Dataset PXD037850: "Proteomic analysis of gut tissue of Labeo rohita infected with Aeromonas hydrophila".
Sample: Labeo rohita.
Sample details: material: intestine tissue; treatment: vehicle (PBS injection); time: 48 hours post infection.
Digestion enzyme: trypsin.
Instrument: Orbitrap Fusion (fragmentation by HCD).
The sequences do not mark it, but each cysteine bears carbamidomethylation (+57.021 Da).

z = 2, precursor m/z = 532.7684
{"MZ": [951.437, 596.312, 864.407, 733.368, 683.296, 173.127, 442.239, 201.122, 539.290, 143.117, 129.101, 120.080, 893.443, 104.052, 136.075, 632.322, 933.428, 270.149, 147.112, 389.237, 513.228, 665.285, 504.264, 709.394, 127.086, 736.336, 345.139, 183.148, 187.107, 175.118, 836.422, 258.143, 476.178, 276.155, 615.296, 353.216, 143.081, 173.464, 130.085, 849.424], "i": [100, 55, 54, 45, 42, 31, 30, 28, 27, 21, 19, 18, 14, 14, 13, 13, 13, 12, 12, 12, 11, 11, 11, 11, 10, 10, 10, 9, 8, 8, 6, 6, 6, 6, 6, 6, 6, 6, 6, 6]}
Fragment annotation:
104.05 → M immonium
129.10 → y(1)-H2O
130.09 → y(1)-NH3
147.11 → y(1)
173.13 → a(2)
201.12 → b(2)
258.14 → y(2)-H2O
276.16 → y(2)
345.14 → int TQD
389.24 → y(3)
476.18 → int MTQD
504.26 → y(4)
615.30 → y(5)-NH3
632.32 → y(5)
733.37 → y(6)
864.41 → y(7)
933.43 → y(8)-H2O
951.44 → y(8)
Likeliest peptide: ISMTQDLEK, 0.99
PTMs: none; Calculated monoisotopic mass: 1063.5220 Da; Backbone bonds with an ion: 8 of 8; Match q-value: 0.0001; Precursor neutral mass: 1063.522 Da; Stretches of unproven order: none